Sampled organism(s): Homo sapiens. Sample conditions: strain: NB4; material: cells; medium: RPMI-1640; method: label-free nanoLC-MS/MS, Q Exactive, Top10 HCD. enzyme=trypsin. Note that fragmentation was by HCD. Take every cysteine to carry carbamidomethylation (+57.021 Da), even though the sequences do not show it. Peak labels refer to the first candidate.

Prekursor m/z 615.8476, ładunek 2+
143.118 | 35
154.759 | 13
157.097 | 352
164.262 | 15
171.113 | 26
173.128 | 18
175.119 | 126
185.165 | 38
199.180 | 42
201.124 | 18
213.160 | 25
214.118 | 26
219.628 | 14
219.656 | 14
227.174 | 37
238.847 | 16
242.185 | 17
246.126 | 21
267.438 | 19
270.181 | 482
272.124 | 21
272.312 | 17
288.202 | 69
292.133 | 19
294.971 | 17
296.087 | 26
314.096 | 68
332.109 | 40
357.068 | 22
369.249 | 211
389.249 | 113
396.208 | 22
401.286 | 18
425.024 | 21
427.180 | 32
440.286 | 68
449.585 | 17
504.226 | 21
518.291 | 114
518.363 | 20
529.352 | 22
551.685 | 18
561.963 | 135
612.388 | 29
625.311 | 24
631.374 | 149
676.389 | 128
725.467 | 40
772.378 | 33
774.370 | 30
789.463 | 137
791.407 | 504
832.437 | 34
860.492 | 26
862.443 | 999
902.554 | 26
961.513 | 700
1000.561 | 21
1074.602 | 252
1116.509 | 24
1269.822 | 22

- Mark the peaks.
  [(175.119, "y1 +R"), (288.202, "y2 +L"), (389.249, "y3 +T"), (518.291, "y4 +E"), (631.374, "y5 +I"), (791.407, "y6 +C"), (396.208, "y6++"), (862.443, "y7 +A"), (961.513, "y8 +V"), (1074.602, "y9 +I"), (157.097, "b1 +[Carbamyl]-I"), (270.181, "b2 +I"), (369.249, "b3 +V"), (440.286, "b4 +A"), (242.185, "a2"), (143.118, "int. VA-CO"), (171.113, "int. VA"), (185.165, "int. IV-CO"), (213.160, "int. IV")]

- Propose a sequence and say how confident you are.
  [Carbamyl]-IIVACIETLR
Posterior probability: 0.99
Could also be: -

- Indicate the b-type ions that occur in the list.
  b1, b2, b3 and b4.

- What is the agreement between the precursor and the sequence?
  Theory gives m/z 615.8474; the error is then +0.4 ppm.